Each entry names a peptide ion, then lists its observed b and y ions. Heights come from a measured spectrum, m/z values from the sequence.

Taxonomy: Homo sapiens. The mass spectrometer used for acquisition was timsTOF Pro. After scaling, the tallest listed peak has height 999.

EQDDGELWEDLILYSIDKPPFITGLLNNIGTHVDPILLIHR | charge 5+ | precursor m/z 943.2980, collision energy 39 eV
258.11 451 b2
488.16 257 b4
651.43 611 y5
674.23 368 b6
742.44 999 y13(2+)
787.31 638 b7
856.48 611 y15(2+)
861.57 270 y7
973.39 624 b8
998.08 812 y18(2+)
1048.60 534 y19(2+)
1217.46 208 b10
1556.71 125 b13

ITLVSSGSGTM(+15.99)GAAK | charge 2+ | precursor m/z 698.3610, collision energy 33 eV
218.15 609 y2
328.22 312 b3
346.21 692 y4
427.29 570 b4
493.24 390 y5
514.32 634 b5
651.31 307 y7
738.35 526 y8
745.41 409 b8
795.37 697 y9
882.40 395 y10
969.43 999 y11
1068.50 297 y12
1181.58 244 y13

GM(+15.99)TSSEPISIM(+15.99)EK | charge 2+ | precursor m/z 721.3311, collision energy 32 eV
276.16 999 y2
536.27 785 y4
609.22 816 b6
623.31 714 y5
819.36 510 b8
833.44 703 y7
962.49 479 y8
1049.52 459 y9
1136.55 591 y10
1237.60 805 y11

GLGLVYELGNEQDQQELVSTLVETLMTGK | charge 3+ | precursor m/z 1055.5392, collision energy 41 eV
228.13 589 b3
305.18 847 y3
341.22 661 b4
436.22 661 y4
440.29 807 b5
546.80 734 y10(2+)
549.31 139 y5
650.35 311 y6
732.39 602 b7
779.40 404 y7
845.48 867 b8
878.47 999 y8
946.49 854 y17(2+)
991.55 457 y9
1016.54 384 b10
1092.60 390 y10
1132.06 490 y20(2+)
1145.58 126 b11
1179.63 185 y11
1278.70 423 y12
1388.67 159 b13
1391.78 304 y13

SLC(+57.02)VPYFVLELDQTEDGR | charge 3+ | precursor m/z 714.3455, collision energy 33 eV
557.28 242 b5
711.35 839 y12(2+)
720.34 331 b6
792.88 999 y13(2+)
970.96 969 y16(2+)

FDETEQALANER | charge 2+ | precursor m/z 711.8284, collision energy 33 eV
263.10 709 b2
304.16 218 y2
392.15 388 b3
418.20 268 y3
489.24 498 y4
493.19 411 b4
602.33 999 y5
622.24 260 b5
673.36 548 y6
750.29 193 b6
801.42 831 y7
821.33 338 b7
930.46 348 y8
934.42 190 b8
1031.51 313 y9
1160.55 143 y10

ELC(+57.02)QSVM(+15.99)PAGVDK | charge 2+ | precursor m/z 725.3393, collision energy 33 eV
262.14 464 y2
403.16 336 b3
418.23 314 y4
489.27 544 y5
531.22 239 b4
586.32 234 y6
618.26 424 b5
717.32 252 b6
733.35 667 y7
832.42 327 y8
864.36 442 b7
919.46 999 y9
1032.45 150 b9
1047.51 265 y10
1207.54 358 y11

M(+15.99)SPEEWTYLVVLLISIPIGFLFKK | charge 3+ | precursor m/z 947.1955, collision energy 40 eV
475.30 689 y8(2+)
531.84 819 y9(2+)
688.44 789 y12(2+)
776.29 310 b6
794.52 779 y14(2+)
844.05 949 y15(2+)
852.53 260 y7
949.59 859 y8
1032.65 330 y18(2+)
1040.40 689 b8
1125.69 929 y19(2+)
1149.70 659 y10
1153.49 100 b9
1262.79 360 y11
1303.26 999 y22(2+)
1375.87 210 y12

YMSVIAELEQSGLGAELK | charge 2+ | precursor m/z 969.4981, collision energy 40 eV
382.14 972 b3
389.24 990 y3
481.21 856 b4
517.30 999 y5
594.30 767 b5
630.38 473 y6
665.33 856 b6
687.40 526 y7
774.44 785 y8
794.38 277 b7
902.49 598 y9
907.46 348 b8
1031.54 500 y10
1164.56 464 b10
1344.70 161 y13
1457.78 330 y14

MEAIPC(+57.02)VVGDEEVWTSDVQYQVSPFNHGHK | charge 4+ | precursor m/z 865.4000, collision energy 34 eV
332.13 578 b3
445.21 958 b4
462.23 305 y8(2+)
478.25 636 y4
702.29 710 b6
770.89 528 y13(2+)
801.36 669 b7
828.40 719 y14(2+)
836.42 611 y7
871.92 487 y15(2+)
900.43 627 b8
922.44 801 y16(2+)
923.45 726 y8
1015.48 578 y17(2+)
1022.52 570 y9
1065.01 999 y18(2+)
1194.06 726 y20(2+)
1313.64 512 y11
1330.57 380 b12

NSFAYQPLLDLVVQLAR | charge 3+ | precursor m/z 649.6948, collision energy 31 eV
349.15 484 b3
420.19 447 b4
487.30 226 y4
583.25 531 b5
586.37 263 y5
618.89 999 y11(2+)
685.44 583 y6
711.31 137 b6
798.52 294 y7
913.55 221 y8
1026.63 510 y9

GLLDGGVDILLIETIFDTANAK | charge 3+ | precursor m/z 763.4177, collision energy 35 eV
403.23 769 y4
504.28 639 y5
619.30 645 y6
766.37 434 y7
840.45 999 b9
879.46 664 y8
953.53 360 b10
980.50 447 y9
1066.61 515 b11
1109.55 267 y10

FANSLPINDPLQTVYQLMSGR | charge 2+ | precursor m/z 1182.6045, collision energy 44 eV
533.27 172 b5
563.30 679 y5
743.41 468 b7
854.42 421 y7
953.49 429 y8
972.48 507 b9
1182.59 999 y10
1182.62 578 b11
1295.68 500 y11

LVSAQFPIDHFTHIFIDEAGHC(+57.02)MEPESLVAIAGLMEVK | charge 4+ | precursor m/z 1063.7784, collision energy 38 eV
499.29 759 b5
506.26 999 y4
515.80 638 y10(2+)
676.37 240 y6
728.91 953 y14(2+)
747.38 684 b13(2+)
747.41 666 y7
860.49 259 y8
931.53 712 y9
1143.68 906 y11